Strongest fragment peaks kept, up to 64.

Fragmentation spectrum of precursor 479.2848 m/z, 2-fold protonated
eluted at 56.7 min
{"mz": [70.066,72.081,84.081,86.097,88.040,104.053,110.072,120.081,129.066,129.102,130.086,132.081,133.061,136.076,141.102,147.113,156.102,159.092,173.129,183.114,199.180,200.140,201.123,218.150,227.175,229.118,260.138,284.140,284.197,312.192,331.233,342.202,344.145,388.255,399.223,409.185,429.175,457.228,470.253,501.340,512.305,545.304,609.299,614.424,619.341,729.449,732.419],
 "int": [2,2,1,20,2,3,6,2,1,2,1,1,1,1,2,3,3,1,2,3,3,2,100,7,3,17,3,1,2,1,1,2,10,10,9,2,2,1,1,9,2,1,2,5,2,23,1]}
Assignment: DIDIIGIAK (99%)
Mods: none
Intensity explained: 83%
Backbone bonds with an ion: 7 of 8
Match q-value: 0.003
Source protein: Uncharacterized protein (PSYICH_LOCUS3200, A0A9P0CL25)
Taxon: Psylliodes chrysocephalus
Termini: one end was not made by the enzyme
Annotated peaks: 147.113 [y1+] | 218.150 [y2+] | 331.233 [y3+] | 388.255 [y4+] | 501.340 [y5+] | 614.424 [y6+] | 729.449 [y7+] | 229.118 [b2+] | 344.145 [b3+] | 457.228 [b4+] | 129.102 [y1-H2O+] | 130.086 [y1-NH3+] | 200.140 [y2-H2O+] | 88.040 [a1+] | 201.123 [a2+] | 199.180 [int. II-CO] | 227.175 [int. II] | 284.197 [int. IIG] | 342.202 [int. IDI] | 399.223 [int. DIIG] | 84.081 [imm. K-NH3] | 86.097 [imm. L/I]

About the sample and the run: Origin (species): Psylliodes chrysocephalus. Sample conditions: material: whole body, adult females (pool of 4). The protease here was trypsin. Measured on Q Exactive (HCD).